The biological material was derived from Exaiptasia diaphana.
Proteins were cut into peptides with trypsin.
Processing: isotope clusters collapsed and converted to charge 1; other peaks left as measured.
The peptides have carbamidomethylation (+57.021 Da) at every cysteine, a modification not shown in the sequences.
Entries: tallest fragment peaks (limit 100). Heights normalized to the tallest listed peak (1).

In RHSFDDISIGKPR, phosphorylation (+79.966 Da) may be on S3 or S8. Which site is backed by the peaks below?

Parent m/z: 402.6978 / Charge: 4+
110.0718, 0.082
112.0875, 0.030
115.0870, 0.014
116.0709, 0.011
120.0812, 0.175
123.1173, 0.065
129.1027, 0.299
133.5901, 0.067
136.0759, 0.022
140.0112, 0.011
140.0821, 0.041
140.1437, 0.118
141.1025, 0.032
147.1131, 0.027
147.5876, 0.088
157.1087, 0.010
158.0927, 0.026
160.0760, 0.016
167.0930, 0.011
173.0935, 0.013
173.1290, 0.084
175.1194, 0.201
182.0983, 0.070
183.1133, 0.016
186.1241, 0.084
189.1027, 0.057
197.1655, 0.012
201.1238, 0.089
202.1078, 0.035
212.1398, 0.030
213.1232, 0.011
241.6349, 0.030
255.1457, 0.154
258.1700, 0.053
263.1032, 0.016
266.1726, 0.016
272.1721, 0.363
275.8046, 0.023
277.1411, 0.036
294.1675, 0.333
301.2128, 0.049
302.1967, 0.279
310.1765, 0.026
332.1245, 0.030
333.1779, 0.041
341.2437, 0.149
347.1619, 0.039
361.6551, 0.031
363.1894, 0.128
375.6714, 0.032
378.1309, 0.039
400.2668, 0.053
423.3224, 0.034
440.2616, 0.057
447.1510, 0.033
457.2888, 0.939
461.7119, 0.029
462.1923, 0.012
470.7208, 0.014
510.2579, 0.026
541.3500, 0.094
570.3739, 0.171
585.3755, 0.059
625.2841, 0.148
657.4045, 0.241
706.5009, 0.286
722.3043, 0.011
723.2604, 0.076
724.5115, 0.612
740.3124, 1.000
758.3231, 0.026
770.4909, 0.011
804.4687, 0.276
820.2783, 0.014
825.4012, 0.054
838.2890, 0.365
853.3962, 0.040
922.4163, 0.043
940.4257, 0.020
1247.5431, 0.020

It sits on S3: RHS[Phospho]FDDISIGKPR. There is a fit between y6 at 657.4045, b5 at 723.2604 and b6 at 838.2890 and S3, and none between y6 at 657.4045, b5 at 723.2604 and b6 at 838.2890 and S8.

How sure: 99%
Fragment ions: imm H 110.0718; imm R-NH3 112.0875; imm F 120.0812; b2(2+) 147.5876; y1-H2O 157.1087; y1-NH3 158.0927; internal-IS-CO 173.1290; y1 175.1194; b3-H3PO4(2+) 182.0983; internal-IS-H2O 183.1133; internal-GK 186.1241; internal-IS 201.1238; y2-NH3 255.1457; internal-FD 263.1032; a2 266.1726; y2 272.1721; b2-NH3 277.1411; b2 294.1675; b3-H3PO4 363.1894; internal-FDD 378.1309; y3 400.2668; y4-NH3 440.2616; y4 457.2888; b8-H3PO4(2+) 470.7208; b4-H3PO4 510.2579; y5 570.3739; b5-H3PO4 625.2841; y6 657.4045; b5 723.2604; b6-H3PO4 740.3124; y7 770.4909; b6-H2O 820.2783; b6 838.2890; b7-H3PO4 853.3962; b8-H3PO4 940.4257